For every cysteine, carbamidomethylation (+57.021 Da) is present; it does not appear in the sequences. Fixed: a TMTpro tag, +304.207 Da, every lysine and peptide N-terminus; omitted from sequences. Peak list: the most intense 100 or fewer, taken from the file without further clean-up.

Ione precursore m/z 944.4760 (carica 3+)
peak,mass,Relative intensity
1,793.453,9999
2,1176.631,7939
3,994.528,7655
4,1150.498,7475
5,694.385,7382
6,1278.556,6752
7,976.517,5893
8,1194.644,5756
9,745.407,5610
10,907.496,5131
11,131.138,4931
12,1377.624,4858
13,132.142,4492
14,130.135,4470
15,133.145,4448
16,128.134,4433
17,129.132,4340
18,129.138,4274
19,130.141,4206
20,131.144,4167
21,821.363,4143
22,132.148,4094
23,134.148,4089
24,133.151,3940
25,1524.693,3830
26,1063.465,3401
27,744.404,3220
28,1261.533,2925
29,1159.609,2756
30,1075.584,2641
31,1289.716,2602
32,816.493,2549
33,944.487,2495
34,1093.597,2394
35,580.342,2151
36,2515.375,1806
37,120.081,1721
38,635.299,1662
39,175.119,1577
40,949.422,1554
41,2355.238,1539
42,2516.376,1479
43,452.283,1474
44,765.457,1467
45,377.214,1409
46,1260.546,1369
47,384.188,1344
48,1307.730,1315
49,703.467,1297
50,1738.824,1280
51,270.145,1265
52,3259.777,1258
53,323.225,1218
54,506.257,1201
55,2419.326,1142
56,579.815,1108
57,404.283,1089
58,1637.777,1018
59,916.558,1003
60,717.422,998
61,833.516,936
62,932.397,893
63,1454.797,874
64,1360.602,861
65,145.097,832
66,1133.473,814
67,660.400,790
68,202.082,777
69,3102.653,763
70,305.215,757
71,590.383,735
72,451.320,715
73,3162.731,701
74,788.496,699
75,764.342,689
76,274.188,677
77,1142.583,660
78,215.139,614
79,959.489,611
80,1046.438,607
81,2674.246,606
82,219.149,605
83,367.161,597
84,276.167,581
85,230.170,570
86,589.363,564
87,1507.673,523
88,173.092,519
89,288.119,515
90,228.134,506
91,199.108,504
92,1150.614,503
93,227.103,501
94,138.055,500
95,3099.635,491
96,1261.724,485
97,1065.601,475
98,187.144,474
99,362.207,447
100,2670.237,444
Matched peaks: 175.119: y(1) +R | 276.167: y(2) +T | 377.214: y(3) +T | 506.257: y(4) +E | 635.299: y(5) +E | 764.342: y(6) +E | 821.363: y(7) +G | 949.422: y(8) +Q | 1063.465: y(9) +N | 1150.498: y(10) +S | 1278.556: y(11) +Q | 1377.624: y(12) +V | 1524.693: y(13) +F | 1637.777: y(14) +L | 1738.824: y(15) +T | 452.283: b(1) +F | 580.342: b(2) +Q | 694.385: b(3) +N | 793.453: b(4) +V | 907.496: b(5) +N | 994.528: b(6) +S | 1093.597: b(7) +V | 1194.644: b(8) +T | 1307.730: b(9) +L | 1454.797: b(10) +F | 932.397: y(8)-NH3 | 1046.438: y(9)-NH3 | 1133.473: y(10)-NH3 | 1260.546: y(11)-H2O | 1261.533: y(11)-NH3 | 1360.602: y(12)-NH3 | 1507.673: y(13)-NH3 | 976.517: b(6)-H2O | 1075.584: b(7)-H2O | 1176.631: b(8)-H2O | 1289.716: b(9)-H2O | 765.457: a(4) | 1065.601: a(7) | 187.144: int. TL-CO | 202.082: int. NS | 215.139: int. TL | 228.134: int. VQ | 362.207: int. TLF | 120.081: immonium F | 305.215: intact tag | 128.134: reporter | 129.132: reporter | 129.138: reporter | 130.135: reporter | 130.141: reporter | 131.138: reporter | 131.144: reporter | 132.142: reporter | 132.148: reporter | 133.145: reporter | 133.151: reporter | 134.148: reporter
First choice: FQNVNSVTLFVQSNQGEEETTR
Chance of being right: 99%
Other possibilities: n/a
Modifications: only the fixed ones
Calculated monoisotopic mass: 2830.4058 Da
Mass error: +0.1 ppm
Explained intensity: 78%
Bonds covered: 21 of 21
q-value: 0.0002
Protein: Thioredoxin-like protein 1 (Txnl1, Q920J4)
Location: 238-259
Species: Rattus norvegicus
Precursor neutral mass: 2830.406 Da
Order not shown by the fragments: none

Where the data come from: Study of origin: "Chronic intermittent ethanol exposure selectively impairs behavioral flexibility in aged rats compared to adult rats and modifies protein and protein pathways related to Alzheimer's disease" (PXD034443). The sample was taken from Rattus norvegicus. Sample conditions: material: hippocampus; time: aged (70 weeks old at start); tmt mix: ethanol gavage and water gavage rats; fraction: 6. Cleavage enzyme: trypsin. Instrument | Q Exactive HF.